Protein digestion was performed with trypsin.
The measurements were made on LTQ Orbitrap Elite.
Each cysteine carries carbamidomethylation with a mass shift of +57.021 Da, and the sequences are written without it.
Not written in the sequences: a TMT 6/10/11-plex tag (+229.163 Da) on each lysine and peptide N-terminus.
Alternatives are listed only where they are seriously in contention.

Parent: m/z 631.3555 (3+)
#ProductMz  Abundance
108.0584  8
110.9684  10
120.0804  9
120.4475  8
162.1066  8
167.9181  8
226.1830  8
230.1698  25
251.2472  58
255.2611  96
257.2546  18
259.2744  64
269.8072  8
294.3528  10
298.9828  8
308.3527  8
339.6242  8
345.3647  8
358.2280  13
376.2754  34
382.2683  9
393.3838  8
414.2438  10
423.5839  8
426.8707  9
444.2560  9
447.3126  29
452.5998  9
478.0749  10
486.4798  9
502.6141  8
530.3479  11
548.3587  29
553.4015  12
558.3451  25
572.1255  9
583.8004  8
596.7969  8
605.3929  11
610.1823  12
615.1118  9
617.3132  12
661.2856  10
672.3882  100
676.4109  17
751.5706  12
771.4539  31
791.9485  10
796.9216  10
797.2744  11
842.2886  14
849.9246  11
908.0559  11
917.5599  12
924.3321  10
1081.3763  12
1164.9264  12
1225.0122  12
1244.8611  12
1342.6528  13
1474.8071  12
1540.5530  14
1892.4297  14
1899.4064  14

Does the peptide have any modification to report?
The answer is no.

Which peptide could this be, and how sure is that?
QSLNVTSEQQTAK
Est. probability: 99%
Other candidates: none

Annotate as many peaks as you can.
y1: 376.28
y2: 447.31
y3: 548.36
y4: 676.41
b1: 358.23
b3: 558.35
b4: 672.39
b5: 771.45
a3: 530.35
cleaved tag: 230.17